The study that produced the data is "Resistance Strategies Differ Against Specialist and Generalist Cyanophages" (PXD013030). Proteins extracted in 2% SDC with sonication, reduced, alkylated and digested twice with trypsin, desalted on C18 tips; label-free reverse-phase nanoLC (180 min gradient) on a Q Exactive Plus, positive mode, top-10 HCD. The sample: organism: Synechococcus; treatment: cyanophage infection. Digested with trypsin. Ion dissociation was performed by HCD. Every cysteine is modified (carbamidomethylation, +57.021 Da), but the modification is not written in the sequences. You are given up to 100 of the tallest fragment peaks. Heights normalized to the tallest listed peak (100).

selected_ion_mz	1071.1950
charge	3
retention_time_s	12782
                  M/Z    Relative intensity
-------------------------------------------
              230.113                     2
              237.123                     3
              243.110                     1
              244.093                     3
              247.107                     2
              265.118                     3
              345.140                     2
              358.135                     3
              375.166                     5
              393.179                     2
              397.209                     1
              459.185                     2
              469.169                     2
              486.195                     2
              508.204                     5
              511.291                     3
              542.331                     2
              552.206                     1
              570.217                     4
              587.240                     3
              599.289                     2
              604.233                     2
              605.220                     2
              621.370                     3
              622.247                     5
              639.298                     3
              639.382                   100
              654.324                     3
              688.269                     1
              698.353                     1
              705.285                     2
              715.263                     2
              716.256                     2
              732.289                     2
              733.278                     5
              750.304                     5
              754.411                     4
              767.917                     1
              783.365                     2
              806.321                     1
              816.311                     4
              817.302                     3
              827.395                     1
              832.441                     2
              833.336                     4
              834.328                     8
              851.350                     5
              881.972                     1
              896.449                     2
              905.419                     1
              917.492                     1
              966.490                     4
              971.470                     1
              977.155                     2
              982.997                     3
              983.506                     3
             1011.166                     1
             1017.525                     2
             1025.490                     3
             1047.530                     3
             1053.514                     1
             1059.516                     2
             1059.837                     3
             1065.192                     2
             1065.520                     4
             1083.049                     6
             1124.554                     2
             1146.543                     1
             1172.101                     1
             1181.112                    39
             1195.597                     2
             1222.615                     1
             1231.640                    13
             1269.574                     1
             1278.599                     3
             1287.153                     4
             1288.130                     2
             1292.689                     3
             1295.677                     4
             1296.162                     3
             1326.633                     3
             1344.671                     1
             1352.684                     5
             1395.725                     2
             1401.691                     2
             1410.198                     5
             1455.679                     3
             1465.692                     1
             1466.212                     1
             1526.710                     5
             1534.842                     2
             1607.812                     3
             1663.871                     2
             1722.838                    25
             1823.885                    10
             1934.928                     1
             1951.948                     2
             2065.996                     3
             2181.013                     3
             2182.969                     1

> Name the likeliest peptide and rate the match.
YTQDNQTPVAEMAVQ(deam)IEGLRPDDPPGQLK
Probability correct: 99%

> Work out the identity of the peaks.
230.113 int TQ | 237.123 a(2) | 243.110 int NQ | 244.093 int QD | 247.107 b(2)-H2O | 265.118 b(2) | 345.140 int TQD | 358.135 int QDN | 375.166 b(3)-H2O | 393.179 b(3) | 397.209 int PVAE | 459.185 int TQDN | 486.195 int QDNQ | 508.204 b(4) | 542.331 y(5) | 599.289 int PVAEMA | 604.233 b(5)-H2O | 605.220 b(5)-NH3 | 622.247 b(5) | 639.382 y(6) | 732.289 b(6)-H2O | 733.278 b(6)-NH3 | 750.304 b(6) | 754.411 y(7) | 767.917 y(14) 2+ | 832.441 y(15) 2+ | 833.336 b(7)-H2O | 834.328 b(7)-NH3 | 851.350 b(7) | 881.972 y(16) 2+ | 917.492 y(17) 2+ | 966.490 y(9) | 1047.530 y(19) 2+ | 1065.192 prec-H2O 3+ | 1065.520 prec-NH3 3+ | 1083.049 y(20) 2+ | 1172.101 y(22)-H2O 2+ | 1181.112 y(22) 2+ | 1231.640 y(23) 2+ | 1287.153 y(24)-NH3 2+ | 1292.689 y(12) | 1352.684 y(25) 2+ | 1401.691 y(26)-NH3 2+ | 1410.198 y(26) 2+ | 1663.871 y(15)

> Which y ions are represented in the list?
y5, y6, y7, y9, y12, y14, y15, y16, y17, y19, y20, y22, y23, y25 and y26.